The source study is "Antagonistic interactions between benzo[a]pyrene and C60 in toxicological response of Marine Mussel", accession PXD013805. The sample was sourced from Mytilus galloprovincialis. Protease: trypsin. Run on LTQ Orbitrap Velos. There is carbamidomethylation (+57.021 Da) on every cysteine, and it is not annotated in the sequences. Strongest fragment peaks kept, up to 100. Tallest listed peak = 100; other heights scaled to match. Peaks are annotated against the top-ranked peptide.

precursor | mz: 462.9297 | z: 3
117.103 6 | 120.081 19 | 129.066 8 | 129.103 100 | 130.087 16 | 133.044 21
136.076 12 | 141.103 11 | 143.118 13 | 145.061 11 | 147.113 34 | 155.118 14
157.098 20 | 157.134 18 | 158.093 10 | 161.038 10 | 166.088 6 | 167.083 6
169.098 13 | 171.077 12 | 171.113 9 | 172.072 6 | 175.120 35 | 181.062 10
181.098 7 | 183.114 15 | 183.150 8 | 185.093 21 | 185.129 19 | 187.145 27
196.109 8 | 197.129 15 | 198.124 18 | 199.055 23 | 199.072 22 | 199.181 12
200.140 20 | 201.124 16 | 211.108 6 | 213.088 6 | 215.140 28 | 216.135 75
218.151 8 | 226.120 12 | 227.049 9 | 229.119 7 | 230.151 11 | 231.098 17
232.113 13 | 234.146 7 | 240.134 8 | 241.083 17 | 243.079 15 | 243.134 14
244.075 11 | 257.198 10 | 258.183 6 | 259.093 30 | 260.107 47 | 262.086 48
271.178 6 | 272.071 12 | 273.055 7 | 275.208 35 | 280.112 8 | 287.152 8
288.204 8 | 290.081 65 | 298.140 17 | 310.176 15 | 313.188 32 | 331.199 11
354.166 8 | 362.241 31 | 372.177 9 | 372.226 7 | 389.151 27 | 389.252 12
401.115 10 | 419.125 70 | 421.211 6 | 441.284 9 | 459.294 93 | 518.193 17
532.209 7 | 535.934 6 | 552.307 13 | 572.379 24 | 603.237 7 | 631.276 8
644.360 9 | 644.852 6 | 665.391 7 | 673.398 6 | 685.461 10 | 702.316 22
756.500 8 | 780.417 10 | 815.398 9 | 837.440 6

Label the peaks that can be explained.
y1 +K at 147.113, y2 +K at 275.208, y3 +S at 362.241, y4 +P at 459.294, y4++ at 230.151, y5 +L at 572.379, y6 +I at 685.461, y7 +A at 756.500, y11++ at 644.360, b2 +VC at 260.107, b3 +E at 389.151, b4 +E at 518.193, b5 +I at 631.276, b6 +A at 702.316, b7 +I at 815.398, y1-H2O at 129.103, y1-NH3 at 130.087, y2-H2O at 257.198, y2-NH3 at 258.183, y4-H2O at 441.284, a2 at 232.113, int PSK at 313.188, int EEI-H2O at 354.166, int EEI at 372.177, int CEE-H2O at 401.115, int CEE at 419.125, int CEEI at 532.209, C(cam) immonium at 133.044

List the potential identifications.
* VCEEIAILPSKK (firm, 99%)